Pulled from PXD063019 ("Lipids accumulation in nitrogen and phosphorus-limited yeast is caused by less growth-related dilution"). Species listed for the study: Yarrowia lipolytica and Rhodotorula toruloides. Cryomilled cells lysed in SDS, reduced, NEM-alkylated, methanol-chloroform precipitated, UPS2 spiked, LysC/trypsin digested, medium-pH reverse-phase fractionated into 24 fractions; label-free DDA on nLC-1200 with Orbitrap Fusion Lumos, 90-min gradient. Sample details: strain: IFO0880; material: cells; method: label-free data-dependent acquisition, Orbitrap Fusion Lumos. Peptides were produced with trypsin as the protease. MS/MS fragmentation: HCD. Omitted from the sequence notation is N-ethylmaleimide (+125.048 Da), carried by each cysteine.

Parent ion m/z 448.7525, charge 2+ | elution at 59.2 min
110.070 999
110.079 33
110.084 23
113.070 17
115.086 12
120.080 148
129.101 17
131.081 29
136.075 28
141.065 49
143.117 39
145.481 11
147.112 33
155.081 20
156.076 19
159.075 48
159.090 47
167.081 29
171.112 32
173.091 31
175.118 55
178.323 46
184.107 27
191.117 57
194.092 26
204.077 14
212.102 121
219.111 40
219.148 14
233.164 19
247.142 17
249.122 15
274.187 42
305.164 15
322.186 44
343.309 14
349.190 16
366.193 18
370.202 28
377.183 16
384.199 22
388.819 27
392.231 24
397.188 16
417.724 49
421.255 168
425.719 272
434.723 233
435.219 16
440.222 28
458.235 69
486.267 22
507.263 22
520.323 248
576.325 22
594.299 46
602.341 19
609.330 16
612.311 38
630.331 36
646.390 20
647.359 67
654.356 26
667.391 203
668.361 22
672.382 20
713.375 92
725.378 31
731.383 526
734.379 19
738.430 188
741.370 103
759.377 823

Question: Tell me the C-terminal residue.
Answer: Arginine [R].

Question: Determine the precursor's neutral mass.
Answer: 895.490 Da, calculated as (m/z − 1.00728) × 2.

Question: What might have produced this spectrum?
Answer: GTAFVVFR
Reliability: almost certain, 99%

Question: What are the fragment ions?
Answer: 520.323 [y4], 667.391 [y5], 738.430 [y6], 421.255 [y3], 120.080 [imm F], 212.102 [b3-H2O], 458.235 [b5-H2O], 175.118 [y1], 141.065 [b2-H2O], 159.075 [b2], 322.186 [y2], 131.081 [a2], 377.183 [b4], 305.164 [y2-NH3]

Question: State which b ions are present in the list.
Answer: b2 and b4.

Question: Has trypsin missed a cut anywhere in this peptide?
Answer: The peptide contains none.